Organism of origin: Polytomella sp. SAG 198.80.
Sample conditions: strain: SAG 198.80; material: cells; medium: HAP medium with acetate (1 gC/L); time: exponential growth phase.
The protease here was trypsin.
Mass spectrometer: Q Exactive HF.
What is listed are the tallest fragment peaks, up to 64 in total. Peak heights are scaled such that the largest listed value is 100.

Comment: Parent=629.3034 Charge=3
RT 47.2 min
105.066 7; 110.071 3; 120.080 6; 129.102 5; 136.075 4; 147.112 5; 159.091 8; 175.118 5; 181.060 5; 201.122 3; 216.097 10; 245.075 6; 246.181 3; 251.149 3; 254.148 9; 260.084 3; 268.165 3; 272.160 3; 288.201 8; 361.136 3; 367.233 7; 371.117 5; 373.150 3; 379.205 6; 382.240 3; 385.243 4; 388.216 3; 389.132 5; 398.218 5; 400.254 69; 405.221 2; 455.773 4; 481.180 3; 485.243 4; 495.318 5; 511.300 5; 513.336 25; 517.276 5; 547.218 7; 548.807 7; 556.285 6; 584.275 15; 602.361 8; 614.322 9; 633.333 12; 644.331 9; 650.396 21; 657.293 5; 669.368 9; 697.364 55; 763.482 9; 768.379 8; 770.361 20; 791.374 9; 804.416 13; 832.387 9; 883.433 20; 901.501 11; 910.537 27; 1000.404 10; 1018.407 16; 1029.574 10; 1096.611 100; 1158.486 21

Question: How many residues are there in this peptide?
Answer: Number of residues: 17.

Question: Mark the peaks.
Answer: 147.112: y1, 246.181: y2, 400.254: y4, 513.336: y5, 650.396: y6, 763.482: y7, 382.240: y7++, 910.537: y8, 455.773: y8++, 1096.611: y10, 548.807: y10++, 216.097: b2, 129.102: y1-H2O, 511.300: y9-H2O++, 633.333: y11-NH3++, 697.364: y12-H2O++, 245.075: internal DE, 251.149: internal LH, 254.148: internal PGV, 260.084: internal GSD, 268.165: internal LPG, 367.233: internal LPGV, 373.150: internal EWG, 398.218: internal FLH, 405.221: internal HLPG, 110.071: immonium H, 120.080: immonium F, 159.091: immonium W

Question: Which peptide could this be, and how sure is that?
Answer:
- SQGSDEWGEFLHLPGVK (very strong, 99%)

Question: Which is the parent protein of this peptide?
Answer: Dynamin-type G domain-containing protein (PPAR00522_LOCUS8377, A0A7S0UXT3, Polytomella parva), residues 89 to 105.

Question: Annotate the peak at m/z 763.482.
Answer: The identity of the m/z 763.482 peak is y7: the last 7 residues (LHLPGVK), charge 1+.